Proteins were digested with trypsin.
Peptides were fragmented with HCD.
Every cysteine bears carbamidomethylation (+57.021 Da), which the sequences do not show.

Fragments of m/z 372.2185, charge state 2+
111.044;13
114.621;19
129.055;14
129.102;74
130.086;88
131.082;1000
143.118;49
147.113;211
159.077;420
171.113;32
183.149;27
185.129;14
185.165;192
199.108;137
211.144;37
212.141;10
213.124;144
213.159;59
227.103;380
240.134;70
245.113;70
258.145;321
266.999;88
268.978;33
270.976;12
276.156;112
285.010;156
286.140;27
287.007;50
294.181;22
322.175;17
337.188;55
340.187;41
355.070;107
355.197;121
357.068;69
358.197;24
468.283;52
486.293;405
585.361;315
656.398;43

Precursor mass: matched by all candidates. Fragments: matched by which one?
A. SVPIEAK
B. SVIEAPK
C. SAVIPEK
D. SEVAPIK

The peptide is SAVIPEK (C).

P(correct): 0.95
Labelled peaks: 129.102 (y1-H2O+); 130.086 (y1-NH3+); 131.082 (a2+); 143.118 (internal-AV-CO); 147.113 (y1+); 159.077 (b2+); 171.113 (internal-AV); 183.149 (internal-IP-CO); 185.165 (internal-VI-CO); 199.108 (internal-PE-CO); 211.144 (internal-IP); 213.159 (internal-VI); 227.103 (internal-PE); 240.134 (b3-H2O+); 258.145 (b3+); 276.156 (y2+); 322.175 (internal-IPE-H2O); 340.187 (internal-IPE); 355.197 (y3-H2O+); 468.283 (b5+); 486.293 (y4+); 585.361 (y5+); 656.398 (y6+)